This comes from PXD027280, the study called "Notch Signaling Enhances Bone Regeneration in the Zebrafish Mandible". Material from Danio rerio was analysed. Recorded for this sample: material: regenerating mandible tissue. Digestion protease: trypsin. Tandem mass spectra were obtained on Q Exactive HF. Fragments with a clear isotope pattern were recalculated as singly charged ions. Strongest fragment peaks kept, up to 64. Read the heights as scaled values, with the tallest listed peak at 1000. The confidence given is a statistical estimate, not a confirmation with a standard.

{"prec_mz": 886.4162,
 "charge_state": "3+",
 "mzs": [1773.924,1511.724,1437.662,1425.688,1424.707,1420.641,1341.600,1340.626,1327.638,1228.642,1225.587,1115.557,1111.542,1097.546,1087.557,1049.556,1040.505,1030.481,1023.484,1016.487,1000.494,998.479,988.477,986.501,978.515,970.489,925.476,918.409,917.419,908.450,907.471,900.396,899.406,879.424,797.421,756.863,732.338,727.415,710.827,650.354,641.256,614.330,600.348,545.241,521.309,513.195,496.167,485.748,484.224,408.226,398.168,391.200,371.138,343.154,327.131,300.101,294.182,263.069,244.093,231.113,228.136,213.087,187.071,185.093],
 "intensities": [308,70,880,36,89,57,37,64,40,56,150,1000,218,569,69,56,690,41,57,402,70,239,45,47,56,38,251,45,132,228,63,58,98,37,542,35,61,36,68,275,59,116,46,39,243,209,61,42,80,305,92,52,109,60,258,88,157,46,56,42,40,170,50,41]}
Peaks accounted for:
- y2 +FK, 294.182
- y3 +N, 408.226
- y4 +I, 521.309
- y5 +E, 650.354
- y6 +F, 797.421
- y7 +Q, 925.476
- y8 +D, 1040.505
- y9 +A, 1111.542
- y10 +N, 1225.587
- y11 +D, 1340.626
- y12 +P, 1437.662
- b2 +EG, 187.071
- y3-NH3, 391.200
- y7-H2O, 907.471
- y7-NH3, 908.450
- y8-NH3, 1023.484
- y12-NH3, 1420.641
- y12-NH3²⁺, 710.827
- b3-H2O, 300.101
- b4-H2O, 371.138
- b5-H2O, 484.224
- int(PD-CO), 185.093
- int(PD), 213.087
- int(IN), 228.136
- int(DQ), 244.093
- int(PDN), 327.131
- int(PDNA), 398.168
- int(PDNAD), 513.195
- int(PDNADQ), 641.256
Candidates: {"EGMALFM[Carbamidomethyl]QGVVPDNADQFEINFK": 0.70}